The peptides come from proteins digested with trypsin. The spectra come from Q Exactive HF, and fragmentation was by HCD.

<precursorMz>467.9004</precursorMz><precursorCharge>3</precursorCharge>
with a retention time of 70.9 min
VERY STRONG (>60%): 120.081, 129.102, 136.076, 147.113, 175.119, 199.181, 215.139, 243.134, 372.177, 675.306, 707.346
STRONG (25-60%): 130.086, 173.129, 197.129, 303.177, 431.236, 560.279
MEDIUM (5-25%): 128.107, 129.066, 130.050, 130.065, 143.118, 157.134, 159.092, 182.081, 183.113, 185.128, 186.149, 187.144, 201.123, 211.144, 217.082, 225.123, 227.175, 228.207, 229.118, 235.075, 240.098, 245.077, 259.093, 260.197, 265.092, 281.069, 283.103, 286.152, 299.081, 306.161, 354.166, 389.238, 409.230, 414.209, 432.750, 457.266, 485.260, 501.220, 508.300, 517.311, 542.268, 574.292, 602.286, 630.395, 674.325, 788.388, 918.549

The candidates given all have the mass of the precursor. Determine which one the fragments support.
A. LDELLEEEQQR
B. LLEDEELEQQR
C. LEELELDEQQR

Option C, LEELELDEQQR.

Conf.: very strong, 99%
Fragment annotation:
175.12 y(1)
215.14 a(2)
225.12 b(2)-H2O
243.13 b(2)
286.15 y(2)-NH3
303.18 y(2)
354.17 b(3)-H2O
372.18 b(3)
414.21 y(3)-NH3
431.24 y(3)
457.27 a(4)
485.26 b(4)
501.22 EELE internal
542.27 y(4)-H2O
560.28 y(4)
675.31 y(5)
788.39 y(6)